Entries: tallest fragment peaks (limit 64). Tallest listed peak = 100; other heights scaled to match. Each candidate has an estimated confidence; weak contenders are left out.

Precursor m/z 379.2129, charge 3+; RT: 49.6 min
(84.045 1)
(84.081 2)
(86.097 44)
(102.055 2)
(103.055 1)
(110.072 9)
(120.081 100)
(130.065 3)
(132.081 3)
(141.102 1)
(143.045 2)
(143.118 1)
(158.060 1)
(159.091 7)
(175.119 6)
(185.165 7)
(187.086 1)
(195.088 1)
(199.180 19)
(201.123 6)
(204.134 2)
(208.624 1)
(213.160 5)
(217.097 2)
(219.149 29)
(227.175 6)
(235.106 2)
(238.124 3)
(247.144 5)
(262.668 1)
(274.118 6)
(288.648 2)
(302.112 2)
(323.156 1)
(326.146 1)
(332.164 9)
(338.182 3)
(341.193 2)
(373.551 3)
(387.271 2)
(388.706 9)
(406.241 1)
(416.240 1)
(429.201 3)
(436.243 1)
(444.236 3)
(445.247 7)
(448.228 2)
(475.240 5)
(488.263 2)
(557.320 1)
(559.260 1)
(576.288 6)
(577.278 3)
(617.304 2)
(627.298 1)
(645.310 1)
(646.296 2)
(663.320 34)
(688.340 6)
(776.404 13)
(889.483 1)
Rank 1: FVLLSTHYR (99%)
Elemental formula: C54H82N14O13; Explained intensity: 82%; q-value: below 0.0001; Organism: Paracoccus denitrificans; Residues whose order the peaks leave open: F1-V2
Assigned peaks: 86.10 is immonium L/I, 110.07 is immonium H, 120.08 is immonium F, 175.12 is y1, 185.17 is int(VL-28), 199.18 is int(LL-28), 201.12 is int(LS), 213.16 is int(VL), 219.15 is a2, 227.18 is int(LL), 238.12 is y3^2, 247.14 is b2, 288.65 is y4^2, 323.16 is y5-18^2, 326.15 is int(STH), 332.16 is y5^2, 338.18 is y2, 388.71 is y6^2, 436.24 is y7-18^2, 445.25 is y7^2, 475.24 is y3, 559.26 is y4-17, 576.29 is y4, 645.31 is y5-18, 646.30 is y5-17, 663.32 is y5, 776.40 is y6, 889.48 is y7
Likely also present: FDWAEFHGK (3+), giving 204.13 is y2, 341.19 is y3, 488.26 is y4, 617.30 is y5, 688.34 is y6

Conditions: In terms of species, the sample is from Paracoccus denitrificans SD1. The sample: material: cells. Digestion was done with trypsin. Fragmentation was carried out by HCD, with Orbitrap Exploris 480 as the instrument.